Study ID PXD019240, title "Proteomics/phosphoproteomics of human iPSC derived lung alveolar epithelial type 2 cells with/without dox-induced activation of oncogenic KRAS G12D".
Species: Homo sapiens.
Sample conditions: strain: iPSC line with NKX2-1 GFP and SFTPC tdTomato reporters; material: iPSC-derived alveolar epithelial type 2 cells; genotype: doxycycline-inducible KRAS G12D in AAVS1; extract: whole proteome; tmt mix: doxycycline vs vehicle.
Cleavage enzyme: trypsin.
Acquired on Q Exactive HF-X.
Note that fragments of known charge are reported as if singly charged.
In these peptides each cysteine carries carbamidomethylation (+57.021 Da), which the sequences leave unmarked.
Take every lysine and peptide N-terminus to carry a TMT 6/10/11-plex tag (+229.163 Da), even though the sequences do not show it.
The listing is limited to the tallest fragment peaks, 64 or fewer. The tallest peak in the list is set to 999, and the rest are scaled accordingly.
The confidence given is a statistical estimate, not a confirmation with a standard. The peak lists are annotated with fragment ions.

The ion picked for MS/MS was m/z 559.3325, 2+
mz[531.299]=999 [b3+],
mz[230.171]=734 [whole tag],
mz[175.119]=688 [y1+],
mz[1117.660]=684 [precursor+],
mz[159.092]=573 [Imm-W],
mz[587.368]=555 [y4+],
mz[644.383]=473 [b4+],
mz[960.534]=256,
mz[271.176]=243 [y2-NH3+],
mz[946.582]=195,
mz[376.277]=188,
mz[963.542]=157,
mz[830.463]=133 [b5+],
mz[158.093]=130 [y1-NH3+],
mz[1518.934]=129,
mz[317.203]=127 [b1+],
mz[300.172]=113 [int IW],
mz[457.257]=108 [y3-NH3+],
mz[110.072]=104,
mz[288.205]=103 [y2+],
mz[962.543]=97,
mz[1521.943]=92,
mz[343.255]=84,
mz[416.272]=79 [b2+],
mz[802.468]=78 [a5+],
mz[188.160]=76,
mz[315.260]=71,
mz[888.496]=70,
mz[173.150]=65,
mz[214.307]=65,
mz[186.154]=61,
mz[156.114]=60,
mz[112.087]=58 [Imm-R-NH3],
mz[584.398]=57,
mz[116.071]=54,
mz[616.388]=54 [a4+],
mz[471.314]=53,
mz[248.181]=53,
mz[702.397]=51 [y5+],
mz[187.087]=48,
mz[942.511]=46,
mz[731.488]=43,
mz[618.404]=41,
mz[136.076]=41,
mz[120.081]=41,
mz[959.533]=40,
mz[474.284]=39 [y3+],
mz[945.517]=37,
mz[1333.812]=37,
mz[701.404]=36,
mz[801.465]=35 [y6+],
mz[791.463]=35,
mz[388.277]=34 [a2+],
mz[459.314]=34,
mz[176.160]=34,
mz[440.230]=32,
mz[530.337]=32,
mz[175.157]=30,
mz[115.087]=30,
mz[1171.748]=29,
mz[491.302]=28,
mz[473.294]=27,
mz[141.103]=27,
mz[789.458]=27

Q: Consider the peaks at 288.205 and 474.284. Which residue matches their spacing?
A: A difference of 186.079 is observed; it matches tryptophan (W), residue mass 186.079.

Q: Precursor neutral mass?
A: 1116.650 Da, where the mass equals 2 times (m/z − 1.00728).

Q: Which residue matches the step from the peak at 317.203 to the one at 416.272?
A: That is a gap of 99.069, so it matches valine (V) (residue mass 99.068).

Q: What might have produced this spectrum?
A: SVDIWLR
P(correct): 98%
Other contenders: n/a

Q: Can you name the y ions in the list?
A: y1, y2, y3, y4, y5 and y6.

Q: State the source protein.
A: Poliovirus receptor (PVR, P15151), residues 134 to 140.